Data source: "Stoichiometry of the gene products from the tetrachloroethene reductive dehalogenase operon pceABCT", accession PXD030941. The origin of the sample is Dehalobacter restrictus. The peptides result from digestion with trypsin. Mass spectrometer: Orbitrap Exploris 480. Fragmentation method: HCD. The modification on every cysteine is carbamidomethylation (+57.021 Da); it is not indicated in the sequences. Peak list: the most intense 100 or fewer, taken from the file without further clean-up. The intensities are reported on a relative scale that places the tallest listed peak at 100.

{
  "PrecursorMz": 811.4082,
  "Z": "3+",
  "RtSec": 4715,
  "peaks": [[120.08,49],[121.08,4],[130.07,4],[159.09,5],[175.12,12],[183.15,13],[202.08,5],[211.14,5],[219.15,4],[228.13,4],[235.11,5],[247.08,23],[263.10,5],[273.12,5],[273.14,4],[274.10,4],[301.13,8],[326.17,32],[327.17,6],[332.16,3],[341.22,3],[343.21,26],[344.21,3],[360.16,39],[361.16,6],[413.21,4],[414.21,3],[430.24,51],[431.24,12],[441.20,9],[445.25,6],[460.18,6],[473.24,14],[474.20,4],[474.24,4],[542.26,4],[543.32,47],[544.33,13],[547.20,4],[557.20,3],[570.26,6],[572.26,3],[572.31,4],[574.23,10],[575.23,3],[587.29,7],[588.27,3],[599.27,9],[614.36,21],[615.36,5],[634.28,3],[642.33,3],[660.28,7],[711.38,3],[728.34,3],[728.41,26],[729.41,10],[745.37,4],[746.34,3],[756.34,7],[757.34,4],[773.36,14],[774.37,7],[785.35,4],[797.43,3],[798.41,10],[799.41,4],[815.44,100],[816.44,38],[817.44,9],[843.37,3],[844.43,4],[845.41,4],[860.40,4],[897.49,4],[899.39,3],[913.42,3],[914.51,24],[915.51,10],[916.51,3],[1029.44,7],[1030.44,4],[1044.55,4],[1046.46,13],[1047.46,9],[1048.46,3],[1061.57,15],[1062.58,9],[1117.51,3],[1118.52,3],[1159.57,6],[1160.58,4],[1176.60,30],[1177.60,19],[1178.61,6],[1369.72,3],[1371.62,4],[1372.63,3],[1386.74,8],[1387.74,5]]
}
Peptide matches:
1) MDIINWSADPIDFVSNALSPAR (fairly high)
Calculated monoisotopic mass: 2431.1842 Da; Backbone bonds with an ion: 17 of 21; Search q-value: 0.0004; Protein: Transcription termination/antitermination protein NusA (nusA, A0A857DFZ6); Protein's organism: Dehalobacter restrictus; Order not shown by the fragments: M1-D2, A8-D9, P10-I11, P20-A21
Marked peaks:
mz,ion
120.08,imm F
121.08,imm F isotope
159.09,imm W
175.12,y1
183.15,internal PI-CO
202.08,internal SN
211.14,internal PI
228.13,internal IN
235.11,internal DF-CO
247.08,b2
263.10,internal DF
273.12,internal SNA
273.14,internal NW-CO
274.10,internal SAD
301.13,internal NW
326.17,internal DPI
327.17,internal DPI isotope
332.16,a3
341.22,internal IIN
343.21,y3
344.21,y3 isotope
360.16,b3
361.16,b3 isotope
413.21,y4-NH3
414.21,internal INW
430.24,y4
431.24,y4 isotope
441.20,internal DPID
445.25,a4
460.18,internal WSAD
473.24,b4
474.24,b4 isotope
543.32,y5
544.33,y5 isotope
570.26,b5-NH3
572.31,internal PIDFV
587.29,b5
614.36,y6
615.36,y6 isotope
711.38,y7-NH3
728.41,y7
729.41,y7 isotope
745.37,a6
756.34,b6-NH3
757.34,b6-NH3 isotope
773.36,b6
774.37,b6 isotope
797.43,y8-H2O
798.41,y8-NH3
799.41,y8-NH3 isotope
815.44,y8
816.44,y8 isotope
817.44,y8 2nd isotope
843.37,b7-NH3
860.40,b7
913.42,b8-H2O
914.51,y9
915.51,y9 isotope
916.51,y9 2nd isotope
1029.44,b9-NH3
1030.44,b9-NH3 isotope
1044.55,y10-NH3
1046.46,b9
1047.46,b9 isotope
1048.46,b9 2nd isotope
1061.57,y10
1062.58,y10 isotope
1159.57,y11-NH3
1160.58,y11-NH3 isotope
1176.60,y11
1177.60,y11 isotope
1178.61,y11 2nd isotope
1369.72,y13-NH3
1371.62,b12
1372.63,b12 isotope
1386.74,y13
1387.74,y13 isotope